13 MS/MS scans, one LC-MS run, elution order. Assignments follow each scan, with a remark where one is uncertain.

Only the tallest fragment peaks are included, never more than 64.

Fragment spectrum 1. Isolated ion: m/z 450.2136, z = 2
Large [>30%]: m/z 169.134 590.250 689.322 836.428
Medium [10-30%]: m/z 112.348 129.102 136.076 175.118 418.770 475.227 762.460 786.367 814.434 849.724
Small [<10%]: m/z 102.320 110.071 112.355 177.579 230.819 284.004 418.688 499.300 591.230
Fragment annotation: nothing assigned
Plausible peptides: unassigned

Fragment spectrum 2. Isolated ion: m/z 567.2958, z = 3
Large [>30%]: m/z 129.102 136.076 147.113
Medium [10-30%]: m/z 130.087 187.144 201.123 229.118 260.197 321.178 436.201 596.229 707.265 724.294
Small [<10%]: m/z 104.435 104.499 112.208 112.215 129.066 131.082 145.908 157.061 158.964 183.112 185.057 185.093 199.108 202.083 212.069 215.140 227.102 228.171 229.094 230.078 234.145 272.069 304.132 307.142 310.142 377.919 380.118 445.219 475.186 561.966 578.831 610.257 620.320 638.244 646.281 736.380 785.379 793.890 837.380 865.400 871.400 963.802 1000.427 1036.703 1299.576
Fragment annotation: 129.102 y1-H2O, 147.113 y1, 130.087 y1-NH3, 201.123 a2, 187.144 y3²⁺, 260.197 y2, 229.118 b2, 793.890 y14²⁺, 785.379 y14-NH3²⁺, 736.380 y13²⁺, 578.831 y10²⁺
Plausible peptides:
* IDNNSSSRPNQNIIK, fair

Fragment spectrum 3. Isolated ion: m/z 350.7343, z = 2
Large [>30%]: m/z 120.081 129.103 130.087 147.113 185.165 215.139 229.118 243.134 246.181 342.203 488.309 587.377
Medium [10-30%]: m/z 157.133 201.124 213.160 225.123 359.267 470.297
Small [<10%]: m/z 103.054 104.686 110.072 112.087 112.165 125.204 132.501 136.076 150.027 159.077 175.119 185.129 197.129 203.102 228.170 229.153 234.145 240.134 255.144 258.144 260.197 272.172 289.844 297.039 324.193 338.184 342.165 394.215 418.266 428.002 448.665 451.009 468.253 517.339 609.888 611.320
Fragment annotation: nothing assigned
Plausible peptides: unassigned

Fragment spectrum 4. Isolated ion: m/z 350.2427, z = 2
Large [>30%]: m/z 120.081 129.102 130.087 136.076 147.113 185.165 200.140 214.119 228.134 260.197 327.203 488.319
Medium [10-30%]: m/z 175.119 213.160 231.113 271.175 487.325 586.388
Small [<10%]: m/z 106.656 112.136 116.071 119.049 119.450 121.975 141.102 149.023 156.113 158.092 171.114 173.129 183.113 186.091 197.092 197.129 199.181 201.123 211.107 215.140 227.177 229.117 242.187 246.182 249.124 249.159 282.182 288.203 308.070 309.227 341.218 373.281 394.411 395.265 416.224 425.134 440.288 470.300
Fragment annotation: 185.165 a2, 147.113 y1, 260.197 y2, 214.119 int VGG, 129.102 y1-H2O, 228.134 int GGL, 130.087 y1-NH3, 327.203 b4, 586.388 y6, 487.325 y5, 213.160 b2, 341.218 int GGLI, 242.187 a3, 373.281 y3, 199.181 int LI-CO, 470.300 y5-NH3, 440.288 b5, 227.177 int LI, 171.114 int GL
Plausible peptides:
* LVGGLIK, fair

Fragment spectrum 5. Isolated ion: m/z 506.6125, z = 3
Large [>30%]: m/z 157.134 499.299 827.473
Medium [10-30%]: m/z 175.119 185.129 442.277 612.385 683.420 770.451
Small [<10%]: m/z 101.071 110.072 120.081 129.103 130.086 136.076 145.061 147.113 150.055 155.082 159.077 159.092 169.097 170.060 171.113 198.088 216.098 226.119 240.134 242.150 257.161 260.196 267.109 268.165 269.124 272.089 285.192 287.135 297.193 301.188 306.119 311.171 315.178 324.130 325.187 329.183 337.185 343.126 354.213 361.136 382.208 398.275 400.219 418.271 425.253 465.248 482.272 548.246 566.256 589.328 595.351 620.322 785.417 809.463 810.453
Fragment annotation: 620.322 y6, 147.113 y1, 785.417 b8, 129.103 y1-H2O, 130.086 y1-NH3, 268.165 b3-NH3, 260.196 y2, 285.192 b3, 398.275 b4, 169.097 b2-NH3, 418.271 y4
Plausible peptides:
* KGVITGNDLSDSAIK, good
Probably co-isolated: AIGSALGPAVR, charge 2, m/z 506.30; its peaks: 175.119 y1, 185.129 b2, 242.150 b3, 329.183 b4, 400.219 b5, 442.277 y4, 499.299 y5, 612.385 y6, 683.420 y7, 770.451 y8, 827.473 y9

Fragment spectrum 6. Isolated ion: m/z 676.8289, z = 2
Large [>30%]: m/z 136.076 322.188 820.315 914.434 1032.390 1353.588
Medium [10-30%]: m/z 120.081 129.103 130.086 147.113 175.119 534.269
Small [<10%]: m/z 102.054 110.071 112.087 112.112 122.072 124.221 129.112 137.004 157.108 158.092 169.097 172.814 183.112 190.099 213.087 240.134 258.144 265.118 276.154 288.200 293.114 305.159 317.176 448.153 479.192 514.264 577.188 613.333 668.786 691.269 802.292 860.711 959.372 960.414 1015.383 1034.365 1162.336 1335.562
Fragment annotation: 914.434 b7, 136.076 Imm-Y, 147.113 y1, 129.103 y1-H2O, 130.086 y1-NH3, 102.054 Imm-E, 613.333 b5, 258.144 y2-H2O, 112.087 Imm-R-NH3, 514.264 b4, 276.154 y2, 129.112 a1
Plausible peptides:
* RVEEVWDYEK, good

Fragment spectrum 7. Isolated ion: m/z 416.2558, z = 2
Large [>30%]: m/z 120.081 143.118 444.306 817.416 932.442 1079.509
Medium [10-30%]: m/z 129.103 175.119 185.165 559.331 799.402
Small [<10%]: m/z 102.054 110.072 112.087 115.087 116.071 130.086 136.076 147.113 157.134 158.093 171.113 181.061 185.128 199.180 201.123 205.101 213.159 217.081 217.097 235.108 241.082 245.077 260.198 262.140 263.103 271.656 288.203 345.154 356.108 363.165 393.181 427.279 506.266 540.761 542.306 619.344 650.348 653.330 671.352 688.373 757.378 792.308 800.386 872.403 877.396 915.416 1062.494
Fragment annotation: 129.103 y1-H2O, 185.165 a2, 147.113 y1, 130.086 y1-NH3, 262.140 y2, 213.159 b2, 393.181 y3, 506.266 y4, 619.344 y5
Plausible peptides:
* LVILMDK, good
Probably co-isolated: GLFDEEDRLR, charge 3, m/z 417.21; its peaks: 171.113 b2, 175.119 y1, 288.203 y2, 444.306 y3, 559.331 y4, 688.373 y5, 817.416 y6, 932.442 y7, 1079.509 y8

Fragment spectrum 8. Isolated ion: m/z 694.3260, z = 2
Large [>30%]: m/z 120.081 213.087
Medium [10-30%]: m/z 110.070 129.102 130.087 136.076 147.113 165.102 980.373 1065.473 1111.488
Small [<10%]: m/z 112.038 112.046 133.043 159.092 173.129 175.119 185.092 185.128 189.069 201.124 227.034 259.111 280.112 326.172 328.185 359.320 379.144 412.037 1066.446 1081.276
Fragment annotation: nothing assigned
Plausible peptides: not identified

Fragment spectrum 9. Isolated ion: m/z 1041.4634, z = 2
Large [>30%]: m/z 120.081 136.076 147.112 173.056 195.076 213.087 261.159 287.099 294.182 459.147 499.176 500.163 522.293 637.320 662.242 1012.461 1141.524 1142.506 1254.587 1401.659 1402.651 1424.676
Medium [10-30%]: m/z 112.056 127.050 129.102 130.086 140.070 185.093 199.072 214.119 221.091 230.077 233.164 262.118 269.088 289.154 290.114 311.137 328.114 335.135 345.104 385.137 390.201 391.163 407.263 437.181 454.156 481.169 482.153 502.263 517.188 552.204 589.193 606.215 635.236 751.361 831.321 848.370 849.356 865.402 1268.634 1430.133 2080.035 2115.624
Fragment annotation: nothing assigned
Plausible peptides: no confident match

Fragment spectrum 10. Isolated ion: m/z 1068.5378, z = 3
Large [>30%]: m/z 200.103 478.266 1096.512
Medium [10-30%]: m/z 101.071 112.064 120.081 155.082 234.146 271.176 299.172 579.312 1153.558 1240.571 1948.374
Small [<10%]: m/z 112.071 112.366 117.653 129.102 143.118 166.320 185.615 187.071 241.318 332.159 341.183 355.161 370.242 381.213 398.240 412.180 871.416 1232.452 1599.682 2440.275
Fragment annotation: nothing assigned
Plausible peptides: no peptide assigned

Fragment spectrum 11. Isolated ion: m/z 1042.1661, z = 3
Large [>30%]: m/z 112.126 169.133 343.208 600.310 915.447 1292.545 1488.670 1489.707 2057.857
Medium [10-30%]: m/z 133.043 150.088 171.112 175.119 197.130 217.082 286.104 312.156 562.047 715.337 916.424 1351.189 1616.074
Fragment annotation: nothing assigned
Plausible peptides: no confident match

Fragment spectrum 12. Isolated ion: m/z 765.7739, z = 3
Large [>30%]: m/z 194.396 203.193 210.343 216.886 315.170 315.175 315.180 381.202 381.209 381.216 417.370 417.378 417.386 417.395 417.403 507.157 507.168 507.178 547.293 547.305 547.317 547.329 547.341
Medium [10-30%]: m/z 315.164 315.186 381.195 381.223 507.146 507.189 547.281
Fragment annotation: nothing assigned
Plausible peptides: none found

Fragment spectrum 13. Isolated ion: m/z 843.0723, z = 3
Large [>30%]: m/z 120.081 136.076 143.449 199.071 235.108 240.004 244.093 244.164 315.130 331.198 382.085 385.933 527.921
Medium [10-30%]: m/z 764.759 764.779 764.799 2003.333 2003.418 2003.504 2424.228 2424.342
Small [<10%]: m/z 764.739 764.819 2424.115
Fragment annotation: 244.093 b3, 120.081 Imm-F, 244.164 y2, 136.076 Imm-Y, 331.198 y3, 315.130 b4, 235.108 int AY
Plausible peptides:
* DGAAYYDFSAEAVAALFASYLSPK, tentative

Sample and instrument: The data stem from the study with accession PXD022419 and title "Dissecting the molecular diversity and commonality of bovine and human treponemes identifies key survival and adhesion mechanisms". The enzyme used for digestion was trypsin. Note that the instrument was Q Exactive.